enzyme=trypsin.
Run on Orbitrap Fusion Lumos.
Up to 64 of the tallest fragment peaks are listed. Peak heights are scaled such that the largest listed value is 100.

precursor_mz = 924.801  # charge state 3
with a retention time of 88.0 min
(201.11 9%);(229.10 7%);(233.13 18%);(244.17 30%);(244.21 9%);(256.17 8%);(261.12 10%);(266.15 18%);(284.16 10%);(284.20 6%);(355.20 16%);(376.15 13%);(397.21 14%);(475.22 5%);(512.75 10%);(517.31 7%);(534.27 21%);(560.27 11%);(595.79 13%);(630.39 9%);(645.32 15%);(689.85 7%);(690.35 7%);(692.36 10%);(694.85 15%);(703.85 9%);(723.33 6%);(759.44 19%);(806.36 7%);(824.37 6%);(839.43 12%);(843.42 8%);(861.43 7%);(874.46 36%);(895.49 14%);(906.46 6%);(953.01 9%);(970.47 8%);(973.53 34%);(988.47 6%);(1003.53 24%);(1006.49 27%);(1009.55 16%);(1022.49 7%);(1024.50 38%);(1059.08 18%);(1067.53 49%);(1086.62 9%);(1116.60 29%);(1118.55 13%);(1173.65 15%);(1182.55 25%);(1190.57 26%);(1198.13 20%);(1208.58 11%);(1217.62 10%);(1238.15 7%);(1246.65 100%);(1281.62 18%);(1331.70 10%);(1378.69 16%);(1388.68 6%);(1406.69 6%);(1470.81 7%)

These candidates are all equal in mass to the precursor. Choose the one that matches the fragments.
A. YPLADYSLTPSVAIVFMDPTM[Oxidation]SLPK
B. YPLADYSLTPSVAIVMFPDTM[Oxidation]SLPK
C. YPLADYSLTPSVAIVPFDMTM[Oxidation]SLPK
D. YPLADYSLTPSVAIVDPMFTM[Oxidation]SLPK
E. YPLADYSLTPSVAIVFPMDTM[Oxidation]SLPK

Option D, YPLADYSLTPSVAIVDPMFTM[Oxidation]SLPK. Series b and y, matched ions: 10 for A, 10 for B, 10 for C, 14 for D and 10 for E.

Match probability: 99%
Ion assignments: 1067.53 -> y9, 1024.50 -> b9, 244.17 -> y2, 1006.49 -> b9-H2O, 1190.57 -> b11-H2O, 1182.55 -> y10, 1003.53 -> y9-CH4SO, 534.27 -> y9^2, 266.15 -> PSV-H2O internal, 233.13 -> a2, 1281.62 -> y11, 355.20 -> PSVA internal, 1378.69 -> b13, 397.21 -> PLAD internal, 1118.55 -> y10-CH4SO, 839.43 -> y7, 1208.58 -> b11, 560.27 -> b5, 284.16 -> PSV internal, 692.36 -> y6, 1217.62 -> y11-CH4SO, 261.12 -> b2, 970.47 -> y8, 284.20 -> VAI internal, 723.33 -> b6